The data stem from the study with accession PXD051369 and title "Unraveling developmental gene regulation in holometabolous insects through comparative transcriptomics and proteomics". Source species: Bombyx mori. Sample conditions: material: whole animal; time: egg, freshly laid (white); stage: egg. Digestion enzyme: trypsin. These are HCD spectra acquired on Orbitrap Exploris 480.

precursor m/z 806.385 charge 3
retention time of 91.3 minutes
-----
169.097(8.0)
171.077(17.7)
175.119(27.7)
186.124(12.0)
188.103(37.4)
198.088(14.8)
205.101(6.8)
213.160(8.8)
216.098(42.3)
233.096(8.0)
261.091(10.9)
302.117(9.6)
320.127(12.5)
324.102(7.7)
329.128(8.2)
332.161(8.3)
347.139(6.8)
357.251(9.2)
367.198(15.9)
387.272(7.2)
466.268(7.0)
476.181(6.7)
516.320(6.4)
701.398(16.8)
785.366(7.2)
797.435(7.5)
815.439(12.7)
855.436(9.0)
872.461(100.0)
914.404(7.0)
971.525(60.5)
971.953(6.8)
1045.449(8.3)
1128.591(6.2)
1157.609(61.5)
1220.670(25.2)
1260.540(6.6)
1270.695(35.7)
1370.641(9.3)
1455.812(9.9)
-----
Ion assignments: 175.119: y1 +R, 387.272: y3 +IV, 516.320: y4 +E, 701.398: y6 +GQ, 815.439: y7 +N, 872.461: y8 +G, 971.525: y9 +V, 1157.609: y10 +W, 1270.695: y11 +L, 1455.812: y12 +K(+57.02), 216.098: b2 +NT, 347.139: b3 +M, 476.181: b4 +E, 1260.540: b9, 797.435: y7-H2O, 855.436: y8-NH3, 198.088: b2-H2O, 329.128: b3-H2O, 188.103: a2, 205.101: int. TM-CO, 213.160: int. IV, 233.096: int. TM, 261.091: int. ME, 324.102: int. YC(+57.02)
Leading candidate: NTMEYC(+57.02)YK(+57.02)LWVGNGQEIVR
Confidence: highly likely, 90%
Modified residues: carbamidomethylation on C6 and carbamidomethylation on K8; Chemical formula: C106H161N29O32S2; Calculated monoisotopic mass: 2416.1304 Da; Cleavages seen: 13 of 18; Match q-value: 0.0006; Observed mass: 2416.133 Da; Residues the ladder does not order: N1-T2, Y5-Y7, G14-Q15, I17-V18